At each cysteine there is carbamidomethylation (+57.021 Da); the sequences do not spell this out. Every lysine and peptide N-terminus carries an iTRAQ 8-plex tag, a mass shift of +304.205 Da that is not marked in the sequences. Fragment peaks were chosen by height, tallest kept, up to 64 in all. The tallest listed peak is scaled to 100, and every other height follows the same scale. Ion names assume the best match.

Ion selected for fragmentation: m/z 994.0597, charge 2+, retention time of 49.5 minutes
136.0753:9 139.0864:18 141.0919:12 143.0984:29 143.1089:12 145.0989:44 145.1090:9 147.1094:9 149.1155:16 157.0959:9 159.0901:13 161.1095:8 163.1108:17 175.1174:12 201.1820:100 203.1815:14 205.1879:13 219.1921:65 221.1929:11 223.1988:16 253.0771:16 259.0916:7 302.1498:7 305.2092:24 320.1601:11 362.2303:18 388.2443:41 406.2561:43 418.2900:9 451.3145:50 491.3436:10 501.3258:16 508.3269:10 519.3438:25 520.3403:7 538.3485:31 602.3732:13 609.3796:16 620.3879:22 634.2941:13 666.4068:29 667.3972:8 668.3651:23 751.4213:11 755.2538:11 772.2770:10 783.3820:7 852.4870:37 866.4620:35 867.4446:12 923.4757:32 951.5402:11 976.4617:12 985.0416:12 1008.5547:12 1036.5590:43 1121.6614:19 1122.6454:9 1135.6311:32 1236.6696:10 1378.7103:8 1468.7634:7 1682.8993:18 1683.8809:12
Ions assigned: 451.31 (y1 +K), 538.35 (y2 +S), 609.38 (y3 +A), 666.41 (y4 +G), 852.49 (y5 +W), 951.54 (y6 +V), 1121.66 (y8 +GL), 1236.67 (y9 +D), 1468.76 (y11 +TM), 406.26 (b1 +T), 519.34 (b2 +I), 620.39 (b3 +T), 751.42 (b4 +M), 866.46 (b5 +D), 923.48 (b6 +G), 1036.56 (b7 +L), 1135.63 (b8 +V), 1378.71 (b10 +WG), 520.34 (y2-H2O), 501.33 (b2-H2O), 602.37 (b3-H2O), 491.34 (a2), 985.04 (parent-H2O++), 159.09 (W immonium), 305.21 (whole tag)
Hits:
1. TITMDGLVWGASK (99%)
Modifications: only the fixed ones
Molecular formula: C75[13C]14H147N21[15N]2O25S
Monoisotopic mass: 1986.1070 Da
Matched intensity: 45%
Bonds covered: 12 of 12
Organism: Penaeus vannamei
Precursor neutral mass: 1986.105 Da

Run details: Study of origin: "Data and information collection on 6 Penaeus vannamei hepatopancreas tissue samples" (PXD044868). This sample is of Penaeus vannamei origin. Recorded for this sample: material: hepatopancreas; treatment: white spot syndrome virus infection; time: 12 h post infection. Peptides were generated by digestion with trypsin. Measurements were performed with Q Exactive HF as the instrument.